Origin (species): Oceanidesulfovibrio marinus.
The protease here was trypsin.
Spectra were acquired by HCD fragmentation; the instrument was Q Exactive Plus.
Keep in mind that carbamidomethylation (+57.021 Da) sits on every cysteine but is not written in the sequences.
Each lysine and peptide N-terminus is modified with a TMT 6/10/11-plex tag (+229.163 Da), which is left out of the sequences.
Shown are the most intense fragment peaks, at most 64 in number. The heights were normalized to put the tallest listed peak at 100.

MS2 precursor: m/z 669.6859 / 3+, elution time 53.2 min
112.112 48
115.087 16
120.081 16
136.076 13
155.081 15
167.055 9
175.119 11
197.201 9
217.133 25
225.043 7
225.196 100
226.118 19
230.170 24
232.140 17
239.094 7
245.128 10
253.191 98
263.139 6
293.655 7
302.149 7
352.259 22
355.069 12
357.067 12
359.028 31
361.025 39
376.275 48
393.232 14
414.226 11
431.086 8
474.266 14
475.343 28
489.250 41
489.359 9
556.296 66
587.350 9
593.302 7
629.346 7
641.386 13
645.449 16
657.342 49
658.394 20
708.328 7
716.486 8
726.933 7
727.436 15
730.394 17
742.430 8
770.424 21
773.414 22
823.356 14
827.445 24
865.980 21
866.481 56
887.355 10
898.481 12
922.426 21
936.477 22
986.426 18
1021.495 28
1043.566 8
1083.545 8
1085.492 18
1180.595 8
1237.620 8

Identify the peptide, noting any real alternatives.
GSDPALGPFYDAILEGR 99%

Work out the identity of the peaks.
F immonium 120.081; Y immonium 136.076; y1 175.119; intact tag 230.170; y2 232.140; int GPF 302.149; y4 474.266; b3 489.250; y5 587.350; a5 629.346; b5 657.342; a6 742.430; b6 770.424; y7 773.414; b7 827.445; y8 936.477; y9 1083.545; y10 1180.595; y11 1237.620